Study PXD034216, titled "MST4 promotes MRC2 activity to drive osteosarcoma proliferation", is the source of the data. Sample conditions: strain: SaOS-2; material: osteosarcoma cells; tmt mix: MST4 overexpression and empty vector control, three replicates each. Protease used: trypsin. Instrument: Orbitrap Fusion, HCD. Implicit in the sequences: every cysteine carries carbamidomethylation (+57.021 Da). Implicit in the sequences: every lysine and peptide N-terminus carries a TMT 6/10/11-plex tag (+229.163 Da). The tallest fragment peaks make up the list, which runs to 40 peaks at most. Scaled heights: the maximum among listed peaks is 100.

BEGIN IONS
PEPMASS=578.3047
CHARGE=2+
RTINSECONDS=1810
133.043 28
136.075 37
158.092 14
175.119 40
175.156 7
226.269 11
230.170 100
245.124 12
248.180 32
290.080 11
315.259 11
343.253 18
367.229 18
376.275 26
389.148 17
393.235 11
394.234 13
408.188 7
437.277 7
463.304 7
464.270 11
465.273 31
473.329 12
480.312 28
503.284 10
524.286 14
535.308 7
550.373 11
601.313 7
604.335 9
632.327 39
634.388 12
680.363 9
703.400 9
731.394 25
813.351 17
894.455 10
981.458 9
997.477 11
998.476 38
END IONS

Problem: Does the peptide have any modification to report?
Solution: No, nothing to report.

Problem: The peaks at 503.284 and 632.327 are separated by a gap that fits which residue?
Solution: The observed gap, 129.043, agrees with the residue mass of glutamate (E), 129.043.

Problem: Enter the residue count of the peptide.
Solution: The peptide is 7 residues long.

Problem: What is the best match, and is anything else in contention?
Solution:
  ICEVYSR (99%)

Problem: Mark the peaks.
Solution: 133.043 is immonium C(cam), 136.075 is immonium Y, 158.092 is y1-NH3, 175.119 is y1, 230.170 is tag ion, 245.124 is y2-NH3, 315.259 is a1, 343.253 is b1, 389.148 is int CEV, 408.188 is y3-NH3, 503.284 is b2, 524.286 is y4, 604.335 is a3, 632.327 is b3, 703.400 is a4, 731.394 is b4, 813.351 is y6, 894.455 is b5

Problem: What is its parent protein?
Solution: Isoform 2 of Rho guanine nucleotide exchange factor 11 (ARHGEF11, O15085-2), residues 196 to 202.

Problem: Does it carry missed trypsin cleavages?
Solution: Missed sites: 0.

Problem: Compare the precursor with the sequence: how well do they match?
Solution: The theoretical m/z is 578.3051, which gives an error of -0.7 ppm.